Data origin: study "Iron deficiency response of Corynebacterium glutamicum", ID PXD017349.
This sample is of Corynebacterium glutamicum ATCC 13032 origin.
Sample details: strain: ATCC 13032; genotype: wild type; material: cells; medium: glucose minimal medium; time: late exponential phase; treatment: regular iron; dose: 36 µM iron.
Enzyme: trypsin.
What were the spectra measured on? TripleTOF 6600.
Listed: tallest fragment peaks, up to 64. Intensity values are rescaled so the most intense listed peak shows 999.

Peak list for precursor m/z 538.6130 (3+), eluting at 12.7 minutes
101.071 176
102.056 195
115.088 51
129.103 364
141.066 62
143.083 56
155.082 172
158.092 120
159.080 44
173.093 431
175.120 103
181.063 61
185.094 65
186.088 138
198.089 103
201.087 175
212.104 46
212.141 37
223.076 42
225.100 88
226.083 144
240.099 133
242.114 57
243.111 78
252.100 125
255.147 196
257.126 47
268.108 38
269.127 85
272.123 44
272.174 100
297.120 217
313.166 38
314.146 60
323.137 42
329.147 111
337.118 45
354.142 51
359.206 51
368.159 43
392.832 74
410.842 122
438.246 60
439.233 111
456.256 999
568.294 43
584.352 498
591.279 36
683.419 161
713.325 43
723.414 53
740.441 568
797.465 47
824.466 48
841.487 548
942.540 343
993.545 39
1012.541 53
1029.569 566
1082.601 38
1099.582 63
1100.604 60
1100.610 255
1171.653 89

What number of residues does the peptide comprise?
It has 16 residues.

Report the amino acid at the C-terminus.
Arginine, i.e. R.

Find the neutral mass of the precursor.
1612.817 Da = 3 × (m/z − 1.00728).

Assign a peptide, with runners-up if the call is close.
AEQNAASTTGVKPSPR
Confidence: high

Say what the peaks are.
immonium Q at 101.071 | immonium E at 102.056 | internal-AA-CO at 115.088 | internal-AA at 143.083 | y1-NH3 at 158.092 | a2 at 173.093 | y1 at 175.120 | internal-NA at 186.088 | b2 at 201.087 | internal-QN at 243.111 | y2-NH3 at 255.147 | internal-NAA at 257.126 | y2 at 272.174 | internal-QNA at 314.146 | b3 at 329.147 | y3 at 359.206 | y4-H2O at 438.246 | y4-NH3 at 439.233 | y4 at 456.256 | y5 at 584.352 | y6 at 683.419 | y7-NH3 at 723.414 | y7 at 740.441 | y8-NH3 at 824.466 | y8 at 841.487 | y9 at 942.540 | y10-NH3 at 1012.541 | y10 at 1029.569 | y11-H2O at 1082.601 | y11 at 1100.604 | y12 at 1171.653

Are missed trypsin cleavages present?
Zero.

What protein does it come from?
Pantothenate kinase (coaA, A4QCW5), residues 2 to 17.